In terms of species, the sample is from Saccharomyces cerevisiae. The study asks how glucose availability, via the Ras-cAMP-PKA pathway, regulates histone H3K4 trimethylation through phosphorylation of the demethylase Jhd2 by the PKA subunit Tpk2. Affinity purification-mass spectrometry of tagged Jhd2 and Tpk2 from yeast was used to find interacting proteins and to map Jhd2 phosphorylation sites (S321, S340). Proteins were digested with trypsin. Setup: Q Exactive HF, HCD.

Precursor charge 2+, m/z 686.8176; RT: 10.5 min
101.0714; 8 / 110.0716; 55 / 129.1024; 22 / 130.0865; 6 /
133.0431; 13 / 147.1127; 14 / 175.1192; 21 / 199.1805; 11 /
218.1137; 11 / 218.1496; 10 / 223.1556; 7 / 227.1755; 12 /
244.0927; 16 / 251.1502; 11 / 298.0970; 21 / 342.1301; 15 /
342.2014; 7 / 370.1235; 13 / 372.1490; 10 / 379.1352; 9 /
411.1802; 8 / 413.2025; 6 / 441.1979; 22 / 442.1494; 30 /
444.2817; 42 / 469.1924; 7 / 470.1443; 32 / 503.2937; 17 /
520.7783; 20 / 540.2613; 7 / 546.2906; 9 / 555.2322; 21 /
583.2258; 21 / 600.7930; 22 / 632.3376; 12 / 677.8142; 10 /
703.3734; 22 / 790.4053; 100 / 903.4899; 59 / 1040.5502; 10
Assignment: GDC[+57.0215]HLSAESQLR
Est. probability: 0.99
Other candidates: none
Modified residues: carbamidomethylation on C3; Elemental formula: C54H89N19O21S; Theoretical neutral mass: 1371.6201 Da; Intensity explained: 68%; Protein: Nicotinamide mononucleotide adenylyltransferase (POF1, P25576); Position in protein: 175-186; Organism: Saccharomyces cerevisiae; Neutral mass: 1371.621 Da; Residues the ladder does not order: G1-D2, S9-L11
Peak annotations:
101.0714; 8 = immonium Q / 110.0716; 55 = immonium H / 129.1024; 22 = none / 130.0865; 6 = none /
133.0431; 13 = immonium C(cam) / 147.1127; 14 = none / 175.1192; 21 = y1 / 199.1805; 11 = none /
218.1137; 11 = none / 218.1496; 10 = none / 223.1556; 7 = int. HL-CO / 227.1755; 12 = none /
244.0927; 16 = none / 251.1502; 11 = int. HL / 298.0970; 21 = int. C[+57.0215]H / 342.1301; 15 = none /
342.2014; 7 = none / 370.1235; 13 = none / 372.1490; 10 = none / 379.1352; 9 = none /
411.1802; 8 = int. C[+57.0215]HL / 413.2025; 6 = none / 441.1979; 22 = none / 442.1494; 30 = a4 /
444.2817; 42 = none / 469.1924; 7 = none / 470.1443; 32 = b4 / 503.2937; 17 = y4 /
520.7783; 20 = y9++ / 540.2613; 7 = none / 546.2906; 9 = none / 555.2322; 21 = a5 /
583.2258; 21 = b5 / 600.7930; 22 = y10++ / 632.3376; 12 = y5 / 677.8142; 10 = p-H2O++ /
703.3734; 22 = y6 / 790.4053; 100 = y7 / 903.4899; 59 = y8 / 1040.5502; 10 = y9